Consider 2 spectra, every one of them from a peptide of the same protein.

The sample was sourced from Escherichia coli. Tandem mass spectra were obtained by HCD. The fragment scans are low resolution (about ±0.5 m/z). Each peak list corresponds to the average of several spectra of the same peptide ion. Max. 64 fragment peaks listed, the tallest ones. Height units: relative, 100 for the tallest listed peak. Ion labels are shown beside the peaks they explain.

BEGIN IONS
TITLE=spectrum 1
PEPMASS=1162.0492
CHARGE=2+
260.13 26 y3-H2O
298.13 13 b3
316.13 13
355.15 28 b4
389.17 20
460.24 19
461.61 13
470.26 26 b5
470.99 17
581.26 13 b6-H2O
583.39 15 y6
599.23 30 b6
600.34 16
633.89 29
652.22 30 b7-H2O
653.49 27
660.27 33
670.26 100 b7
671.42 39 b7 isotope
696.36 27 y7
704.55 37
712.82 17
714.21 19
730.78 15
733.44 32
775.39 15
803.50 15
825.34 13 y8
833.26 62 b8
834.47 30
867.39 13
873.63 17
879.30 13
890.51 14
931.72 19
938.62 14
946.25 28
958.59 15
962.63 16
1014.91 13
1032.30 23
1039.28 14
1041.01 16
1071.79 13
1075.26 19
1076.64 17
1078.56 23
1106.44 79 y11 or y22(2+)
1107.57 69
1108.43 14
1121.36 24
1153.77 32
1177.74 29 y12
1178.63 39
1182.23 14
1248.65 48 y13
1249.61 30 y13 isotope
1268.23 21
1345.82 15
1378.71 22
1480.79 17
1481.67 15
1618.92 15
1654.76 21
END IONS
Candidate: Q[-17.0265]VSGDEAYLEAAPLAELHAPAGM [almost certain, 99%]

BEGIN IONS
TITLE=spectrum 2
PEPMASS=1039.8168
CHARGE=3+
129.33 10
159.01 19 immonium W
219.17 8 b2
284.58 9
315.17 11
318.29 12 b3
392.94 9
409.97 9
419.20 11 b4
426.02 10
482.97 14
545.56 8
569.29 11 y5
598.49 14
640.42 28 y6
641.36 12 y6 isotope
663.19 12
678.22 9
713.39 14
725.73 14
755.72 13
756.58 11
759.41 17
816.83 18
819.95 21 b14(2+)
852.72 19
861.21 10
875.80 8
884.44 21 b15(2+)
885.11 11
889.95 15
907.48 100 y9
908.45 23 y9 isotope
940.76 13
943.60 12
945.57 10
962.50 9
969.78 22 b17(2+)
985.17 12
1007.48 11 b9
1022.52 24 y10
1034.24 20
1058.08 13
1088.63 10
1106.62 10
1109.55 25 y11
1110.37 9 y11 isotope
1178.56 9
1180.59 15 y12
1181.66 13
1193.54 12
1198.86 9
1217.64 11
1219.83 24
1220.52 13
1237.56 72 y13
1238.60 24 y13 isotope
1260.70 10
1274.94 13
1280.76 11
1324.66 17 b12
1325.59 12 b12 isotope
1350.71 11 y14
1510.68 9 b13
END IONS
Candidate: M[+15.9949]AVTYKPLSDSDWQELGASDPGLASGDYK [almost certain, 99%]

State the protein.
Outer membrane protein assembly factor BamC (bamC, P0A903).

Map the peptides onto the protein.
QVSGDEAYLEAAPLAELHAPAGM (34-56), MAVTYKPLSDSDWQELGASDPGLASGDYK (276-304).

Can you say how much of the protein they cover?
The peptides include 52 of the 344 residues of the protein (15%).